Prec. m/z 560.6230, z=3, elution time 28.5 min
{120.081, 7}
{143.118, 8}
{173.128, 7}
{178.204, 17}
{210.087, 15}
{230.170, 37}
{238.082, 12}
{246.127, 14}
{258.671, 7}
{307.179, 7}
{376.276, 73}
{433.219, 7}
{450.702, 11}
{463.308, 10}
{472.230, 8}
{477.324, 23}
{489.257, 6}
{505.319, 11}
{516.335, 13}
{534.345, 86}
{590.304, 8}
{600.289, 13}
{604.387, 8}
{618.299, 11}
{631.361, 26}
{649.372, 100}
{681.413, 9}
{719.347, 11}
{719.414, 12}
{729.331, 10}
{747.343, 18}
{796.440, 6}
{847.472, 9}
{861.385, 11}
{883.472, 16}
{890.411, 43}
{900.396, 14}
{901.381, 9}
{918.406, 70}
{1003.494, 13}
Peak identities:
ion	m/z
y1 +K[+229.1629]	376.276
y2 +T	477.324
y3 +G	534.345
y4 +D	649.372
b3 +EFR	433.219
b5 +GQ	618.299
b6 +E	747.343
b7 +N	861.385
b8 +G	918.406
y3-18	516.335
y3-18(2+)	258.671
y4-18	631.361
b4-18	472.230
b5-18	600.289
b6-18	729.331
b8-18	900.396
b8-17	901.381
b8-18(2+)	450.702
a5	590.304
a6	719.347
a8	890.411
internal-FRGQ	489.257
imm. F	120.081
tag ion	230.170
Best hit: EFRGQENGLDGTK[+229.1629] (confidence 0.99)
Error: -0.3 ppm | Bond coverage: 9 of 12 | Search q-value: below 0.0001 | Neutral mass: 1678.847 Da | Order taken from the database: E1-R3, G4-Q5

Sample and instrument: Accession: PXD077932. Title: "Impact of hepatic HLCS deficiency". Taxon: Mus musculus. Protein digestion was performed with trypsin. Fragmentation: HCD; instrument: Orbitrap Fusion Lumos.